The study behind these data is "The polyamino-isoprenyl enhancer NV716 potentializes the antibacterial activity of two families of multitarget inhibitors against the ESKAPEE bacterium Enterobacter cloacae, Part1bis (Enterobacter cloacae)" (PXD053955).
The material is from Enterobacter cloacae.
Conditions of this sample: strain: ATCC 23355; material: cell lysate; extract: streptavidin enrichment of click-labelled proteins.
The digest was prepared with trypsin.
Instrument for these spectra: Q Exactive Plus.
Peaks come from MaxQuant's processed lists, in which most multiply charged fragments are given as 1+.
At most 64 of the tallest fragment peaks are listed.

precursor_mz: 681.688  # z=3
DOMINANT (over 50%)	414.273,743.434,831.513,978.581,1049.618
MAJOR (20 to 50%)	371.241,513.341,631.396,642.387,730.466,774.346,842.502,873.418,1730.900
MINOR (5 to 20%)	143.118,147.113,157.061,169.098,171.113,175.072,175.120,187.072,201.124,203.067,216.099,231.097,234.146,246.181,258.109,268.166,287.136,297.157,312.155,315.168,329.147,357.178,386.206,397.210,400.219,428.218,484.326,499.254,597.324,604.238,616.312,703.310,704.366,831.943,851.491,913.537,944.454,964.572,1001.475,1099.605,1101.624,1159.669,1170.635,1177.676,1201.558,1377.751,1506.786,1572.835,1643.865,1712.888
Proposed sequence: GADSC(cam)LVAVAGEAVTEVPAVK
P(correct): 99%
Alternatives: none
Formula: C87H147N23O31S
Theoretical neutral mass: 2042.0354 Da
Matched intensity: 44%
Observed mass: 2042.042 Da
Fragment assignments:
147.11 y1
216.10 a3
246.18 y2
258.11 int. AGE
268.17 int. VPA
329.15 int. AGEA
357.18 int. VAGE
397.21 int. EVPA
414.27 y4
513.34 y5
604.24 b6
642.39 y6
703.31 b7
743.43 y7
774.35 b8
842.50 y8
873.42 b9
913.54 y9
944.45 b10
1001.48 b11
1099.61 y11
1170.64 y12
1201.56 b13